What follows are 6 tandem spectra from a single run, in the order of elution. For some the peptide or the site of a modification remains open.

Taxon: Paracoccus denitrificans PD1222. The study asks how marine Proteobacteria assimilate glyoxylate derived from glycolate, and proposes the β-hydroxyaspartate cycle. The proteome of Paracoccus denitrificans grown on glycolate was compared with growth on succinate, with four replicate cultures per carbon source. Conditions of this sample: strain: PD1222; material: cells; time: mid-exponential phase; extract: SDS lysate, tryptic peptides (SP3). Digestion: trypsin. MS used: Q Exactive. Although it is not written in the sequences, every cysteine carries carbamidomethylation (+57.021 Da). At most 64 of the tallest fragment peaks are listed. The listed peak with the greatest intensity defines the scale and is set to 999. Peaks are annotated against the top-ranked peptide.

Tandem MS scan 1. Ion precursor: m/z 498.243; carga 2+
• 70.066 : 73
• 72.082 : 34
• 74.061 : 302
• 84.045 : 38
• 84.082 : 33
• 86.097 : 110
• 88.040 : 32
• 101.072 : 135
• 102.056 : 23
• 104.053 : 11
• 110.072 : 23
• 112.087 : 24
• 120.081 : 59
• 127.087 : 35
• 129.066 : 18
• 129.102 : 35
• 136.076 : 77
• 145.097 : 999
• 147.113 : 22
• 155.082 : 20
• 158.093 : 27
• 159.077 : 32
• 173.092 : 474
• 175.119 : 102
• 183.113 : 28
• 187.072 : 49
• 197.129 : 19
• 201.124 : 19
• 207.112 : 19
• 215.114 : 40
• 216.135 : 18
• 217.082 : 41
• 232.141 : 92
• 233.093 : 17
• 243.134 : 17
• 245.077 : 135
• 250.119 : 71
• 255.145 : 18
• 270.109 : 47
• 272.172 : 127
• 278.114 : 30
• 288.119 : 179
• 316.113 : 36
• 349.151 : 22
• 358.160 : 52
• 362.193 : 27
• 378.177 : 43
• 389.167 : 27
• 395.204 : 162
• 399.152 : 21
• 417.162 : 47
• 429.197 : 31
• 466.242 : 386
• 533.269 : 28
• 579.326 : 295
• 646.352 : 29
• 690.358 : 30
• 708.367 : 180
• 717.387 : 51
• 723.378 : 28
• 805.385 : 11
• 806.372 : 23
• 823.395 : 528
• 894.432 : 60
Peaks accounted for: {"a2": 145.097, "y7": 823.395, "b2": 173.092, "y4": 466.242, "a1": 74.061, "y5": 579.326, "y6": 708.367, "b3": 288.119, "y3": 395.204, "int. DE": 245.077, "L/I immonium": 86.097, "y1": 175.119, "y2": 232.141, "Y immonium": 136.076, "y8": 894.432, "int. DEL": 358.160, "int. AD": 187.072, "b4": 417.162, "b3-H2O": 270.109, "y3-NH3": 378.177, "int. DE-CO": 217.082, "y2-NH3": 215.114, "E-H2O immonium": 84.045, "int. ADE": 316.113, "D immonium": 88.040, "int. AD-CO": 159.077, "int. ADEL": 429.197, "y6-H2O": 690.358, "y1-NH3": 158.093, "a4": 389.167, "R-NH3 immonium": 112.087, "E immonium": 102.056, "y7-NH3": 806.372, "b4-H2O": 399.152, "b2-H2O": 155.082, "int. EL": 243.134, "y7-H2O": 805.385}
Putative peptide: TADELAYGR, probability 0.99
Modifications: none
Cleavages seen: 8 of 8
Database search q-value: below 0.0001

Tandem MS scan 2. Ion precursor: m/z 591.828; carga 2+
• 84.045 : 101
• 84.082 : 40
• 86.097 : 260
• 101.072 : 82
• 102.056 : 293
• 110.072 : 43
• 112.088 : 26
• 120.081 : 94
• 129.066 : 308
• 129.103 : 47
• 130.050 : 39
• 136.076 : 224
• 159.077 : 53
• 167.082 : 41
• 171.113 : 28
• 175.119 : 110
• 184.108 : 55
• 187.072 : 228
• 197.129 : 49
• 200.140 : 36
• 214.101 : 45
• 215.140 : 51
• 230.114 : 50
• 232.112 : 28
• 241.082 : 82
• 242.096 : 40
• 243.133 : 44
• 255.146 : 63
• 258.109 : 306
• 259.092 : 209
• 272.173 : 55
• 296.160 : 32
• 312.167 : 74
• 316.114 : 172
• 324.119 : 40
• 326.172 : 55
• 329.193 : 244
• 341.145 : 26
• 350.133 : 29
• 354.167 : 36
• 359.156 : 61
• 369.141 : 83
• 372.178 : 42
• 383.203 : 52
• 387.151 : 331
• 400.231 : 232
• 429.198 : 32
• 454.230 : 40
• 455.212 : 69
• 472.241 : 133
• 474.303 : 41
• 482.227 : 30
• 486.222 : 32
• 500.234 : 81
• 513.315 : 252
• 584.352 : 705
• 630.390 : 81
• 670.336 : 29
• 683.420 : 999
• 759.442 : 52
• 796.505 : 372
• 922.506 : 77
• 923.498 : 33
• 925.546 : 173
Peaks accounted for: {"y7": 683.420, "y6": 584.352, "y8": 796.505, "b4": 387.151, "b2": 129.066, "b3": 258.109, "E immonium": 102.056, "L/I immonium": 86.097, "y5": 513.315, "y3": 329.193, "y4": 400.231, "int. GE": 187.072, "int. EE": 259.092, "y9": 925.546, "int. GEE": 316.114, "a5": 472.241, "y1": 175.119, "E-H2O immonium": 84.045, "b4-H2O": 369.141, "a2": 101.072, "int. EE-H2O": 241.082, "b5": 500.234, "y3-NH3": 312.167, "y2-NH3": 255.146, "a4": 359.156, "y2": 272.173, "int. GE-CO": 159.077, "y4-NH3": 383.203, "int. EI-CO": 215.140, "a3": 230.114, "int. EI": 243.133, "int. EEI": 372.178, "int. EEI-H2O": 354.167, "int. GEEI": 429.198, "b5-H2O": 482.227, "b7": 670.336, "int. VA": 171.113, "R-NH3 immonium": 112.088}
Putative peptide: AGEEIVALAGPR, probability 0.99
Modifications: none
Cleavages seen: 10 of 11
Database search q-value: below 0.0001

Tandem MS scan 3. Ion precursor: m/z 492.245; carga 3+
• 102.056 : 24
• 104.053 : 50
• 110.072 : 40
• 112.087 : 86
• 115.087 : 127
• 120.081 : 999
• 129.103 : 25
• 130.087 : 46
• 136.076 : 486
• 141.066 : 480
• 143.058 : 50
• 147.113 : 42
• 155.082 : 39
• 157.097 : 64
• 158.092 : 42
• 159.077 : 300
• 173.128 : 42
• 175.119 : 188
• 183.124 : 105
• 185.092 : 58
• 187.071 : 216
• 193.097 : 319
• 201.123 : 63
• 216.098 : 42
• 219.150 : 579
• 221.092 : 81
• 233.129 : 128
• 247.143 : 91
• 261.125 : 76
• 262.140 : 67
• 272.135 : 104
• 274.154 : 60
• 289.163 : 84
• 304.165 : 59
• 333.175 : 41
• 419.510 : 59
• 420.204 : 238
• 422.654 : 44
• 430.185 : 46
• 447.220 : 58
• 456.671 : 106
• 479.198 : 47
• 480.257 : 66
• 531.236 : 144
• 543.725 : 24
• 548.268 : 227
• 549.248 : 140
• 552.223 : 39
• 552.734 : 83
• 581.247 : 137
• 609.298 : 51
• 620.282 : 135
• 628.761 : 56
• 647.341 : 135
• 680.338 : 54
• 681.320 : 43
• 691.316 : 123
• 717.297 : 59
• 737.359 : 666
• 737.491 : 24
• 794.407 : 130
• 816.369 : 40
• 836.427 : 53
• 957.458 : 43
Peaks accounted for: {"F immonium": 120.081, "Y immonium": 136.076, "a2": 193.097, "y5": 548.268, "y5-NH3": 531.236, "y6": 647.341, "y7": 794.407, "b2": 221.092, "y2": 262.140, "y4": 447.220, "y1-NH3": 130.087, "y8": 957.458, "b6": 681.320, "y1": 147.113, "y3": 333.175, "y1-H2O": 129.103}
Putative peptide: GYLSPYFVTNADK, probability 0.99
Modifications: none
Cleavages seen: 9 of 12
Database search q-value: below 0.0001

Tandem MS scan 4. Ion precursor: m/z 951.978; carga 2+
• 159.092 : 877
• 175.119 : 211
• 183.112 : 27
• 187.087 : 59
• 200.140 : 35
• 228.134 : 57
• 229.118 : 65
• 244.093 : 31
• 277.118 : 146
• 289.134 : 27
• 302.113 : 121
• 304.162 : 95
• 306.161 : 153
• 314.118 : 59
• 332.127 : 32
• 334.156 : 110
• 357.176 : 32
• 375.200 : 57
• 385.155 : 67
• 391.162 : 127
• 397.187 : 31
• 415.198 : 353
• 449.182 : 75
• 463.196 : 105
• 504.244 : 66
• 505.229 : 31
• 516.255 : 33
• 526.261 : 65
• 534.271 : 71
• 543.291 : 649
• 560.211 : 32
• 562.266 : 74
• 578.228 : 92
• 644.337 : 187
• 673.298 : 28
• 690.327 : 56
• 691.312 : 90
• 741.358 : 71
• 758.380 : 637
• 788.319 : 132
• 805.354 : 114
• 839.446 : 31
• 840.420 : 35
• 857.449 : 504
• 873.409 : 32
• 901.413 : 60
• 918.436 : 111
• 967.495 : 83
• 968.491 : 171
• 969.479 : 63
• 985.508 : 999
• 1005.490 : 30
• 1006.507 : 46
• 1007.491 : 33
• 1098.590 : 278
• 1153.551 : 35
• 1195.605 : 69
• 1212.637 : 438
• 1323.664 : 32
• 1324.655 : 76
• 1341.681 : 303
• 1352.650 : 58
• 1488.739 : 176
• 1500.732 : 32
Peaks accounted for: {"y9": 985.508, "W immonium": 159.092, "y5": 543.291, "y7": 758.380, "y8": 857.449, "y11": 1212.637, "b3": 415.198, "y12": 1341.681, "y10": 1098.590, "y1": 175.119, "y6": 644.337, "y13": 1488.739, "int. WF-CO": 306.161, "int. FE": 277.118, "b6-NH3": 788.319, "int. FEN": 391.162, "int. DW": 302.113, "b6": 805.354, "b7": 918.436, "int. WF": 334.156, "int. WFE": 463.196, "y2": 304.162, "int. DWFE": 578.228, "b5": 691.312, "y9-H2O": 967.495, "y12-NH3": 1324.655, "int. DWF": 449.182, "b4": 562.266, "a4": 534.271, "y7-NH3": 741.358, "y11-NH3": 1195.605, "int. FENI": 504.244, "b2": 229.118, "y5-NH3": 526.261, "b7-NH3": 901.413, "int. NI": 228.134, "y3": 375.200, "y8-NH3": 840.420, "int. NI-CO": 200.140, "y12-H2O": 1323.664, "int. ENI": 357.176, "b3-H2O": 397.187, "int. EN": 244.093, "b5-H2O": 673.298}
Putative peptide: LDWFENIQVNTPAAER, probability 0.90
Modifications: none
Cleavages seen: 13 of 15
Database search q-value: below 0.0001

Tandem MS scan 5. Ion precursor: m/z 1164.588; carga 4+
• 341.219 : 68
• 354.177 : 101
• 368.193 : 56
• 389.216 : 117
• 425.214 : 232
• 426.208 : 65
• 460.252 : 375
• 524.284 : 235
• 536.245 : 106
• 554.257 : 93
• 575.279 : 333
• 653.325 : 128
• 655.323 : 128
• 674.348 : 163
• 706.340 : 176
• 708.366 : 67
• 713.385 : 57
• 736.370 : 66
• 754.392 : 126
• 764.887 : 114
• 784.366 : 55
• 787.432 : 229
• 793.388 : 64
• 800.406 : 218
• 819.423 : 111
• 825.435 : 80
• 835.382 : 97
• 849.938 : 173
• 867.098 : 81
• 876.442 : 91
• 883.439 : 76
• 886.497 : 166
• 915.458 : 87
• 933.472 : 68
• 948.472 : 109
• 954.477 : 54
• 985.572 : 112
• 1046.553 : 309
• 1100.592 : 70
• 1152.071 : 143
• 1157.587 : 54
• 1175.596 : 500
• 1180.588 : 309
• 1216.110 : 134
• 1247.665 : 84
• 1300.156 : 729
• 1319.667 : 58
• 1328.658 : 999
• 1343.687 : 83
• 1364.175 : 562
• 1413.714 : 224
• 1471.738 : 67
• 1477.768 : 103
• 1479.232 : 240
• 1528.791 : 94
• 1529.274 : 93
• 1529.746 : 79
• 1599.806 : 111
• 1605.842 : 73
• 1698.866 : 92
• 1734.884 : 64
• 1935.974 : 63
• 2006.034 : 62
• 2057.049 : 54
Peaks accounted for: {"y25²⁺": 1479.232, "b15²⁺": 849.938, "b15": 1698.866, "b14²⁺": 793.388}
Putative peptide: LTDM[Oxidation]DAIRPVAWEALSRRPDRWQQGISLCVEATQAPM[Oxidation]AQR, probability 0.45 / IPANGAEMNTWMAKQVLDQGVYGVVFPHIATAEQARNAVAACR, probability 0.10

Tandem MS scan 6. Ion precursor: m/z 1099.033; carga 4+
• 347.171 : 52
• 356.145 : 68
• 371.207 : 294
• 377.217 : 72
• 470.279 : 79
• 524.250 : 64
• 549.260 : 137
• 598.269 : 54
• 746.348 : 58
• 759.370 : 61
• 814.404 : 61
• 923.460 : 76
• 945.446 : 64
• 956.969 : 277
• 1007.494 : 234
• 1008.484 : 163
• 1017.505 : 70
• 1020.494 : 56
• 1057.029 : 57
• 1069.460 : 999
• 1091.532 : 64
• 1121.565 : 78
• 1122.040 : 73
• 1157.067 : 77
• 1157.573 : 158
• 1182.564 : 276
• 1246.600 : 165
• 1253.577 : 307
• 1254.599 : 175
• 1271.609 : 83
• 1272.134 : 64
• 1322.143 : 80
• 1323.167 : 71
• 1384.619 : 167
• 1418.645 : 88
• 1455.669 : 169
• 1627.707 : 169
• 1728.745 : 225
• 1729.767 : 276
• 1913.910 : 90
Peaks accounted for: {"y17²⁺": 956.969, "y18²⁺": 1007.494, "y10": 1246.600, "b31³⁺": 1157.573, "y5": 549.260, "b34-H2O²⁺": 1913.910, "y12": 1418.645, "y24²⁺": 1271.609, "y25²⁺": 1322.143, "y21²⁺": 1157.067, "y8": 923.460, "y3": 377.217, "int. PEE": 356.145, "y7-NH3": 759.370, "y19²⁺": 1057.029, "int. PEELE": 598.269}
Putative peptide: IKPEELESFQECFLTGTAAEVTPVGQIGDWHFQVGDTTR, probability 0.90
Modifications: only the fixed ones
Cleavages seen: 11 of 38
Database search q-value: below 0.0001
Further peaks fit a co-eluting peptide: LAWVTGDAMALPFADDSFDR, 2+, precursor 1099.51. Ions: b3 371.207, b4 470.279, y4 524.250, b9 945.446, y9 1069.460, y11 1253.577, y12 1384.619, y13 1455.669, y15 1627.707